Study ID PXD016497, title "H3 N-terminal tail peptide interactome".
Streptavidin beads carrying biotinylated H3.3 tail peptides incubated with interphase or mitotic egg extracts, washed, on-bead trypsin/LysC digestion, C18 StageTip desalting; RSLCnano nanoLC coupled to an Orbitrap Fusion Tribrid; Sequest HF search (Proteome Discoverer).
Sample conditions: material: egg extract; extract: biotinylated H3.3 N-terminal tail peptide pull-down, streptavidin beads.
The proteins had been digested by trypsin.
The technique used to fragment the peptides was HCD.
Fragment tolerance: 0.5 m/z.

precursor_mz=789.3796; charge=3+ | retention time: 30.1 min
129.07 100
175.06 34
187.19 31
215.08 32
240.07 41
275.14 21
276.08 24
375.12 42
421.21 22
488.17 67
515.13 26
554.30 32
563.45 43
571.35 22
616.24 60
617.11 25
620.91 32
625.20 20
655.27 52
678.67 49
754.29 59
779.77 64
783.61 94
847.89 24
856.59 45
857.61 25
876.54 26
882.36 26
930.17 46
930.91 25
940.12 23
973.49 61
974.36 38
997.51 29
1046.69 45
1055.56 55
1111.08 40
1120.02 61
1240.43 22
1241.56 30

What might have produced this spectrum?
KEYSFKVEDDENEHQLSLR [0.99]

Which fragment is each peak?
175.06: y1; 240.07: b2-18; 375.12: y3; 421.21: b3; 488.17: y4; 563.45: y9^2; 571.35: y14^3; 616.24: y5; 617.11: y5 13C; 620.91: y10^2; 655.27: b5; 678.67: y11^2; 783.61: parent-18^3; 847.89: y14-17^2 or y14-18^2; 856.59: y14^2; 882.36: y7 or b7; 930.17: y15^2; 930.91: b15-18^2; 940.12: b15^2; 973.49: y16^2; 1240.43: y10; 1241.56: b10

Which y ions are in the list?
y1, y3, y4, y5, y9, y10, y11, y14, y15 and y16.

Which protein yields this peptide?
Nucleophosmin (npm1, P07222), residues 29 to 47 (not unique: other genes encoding it, 4).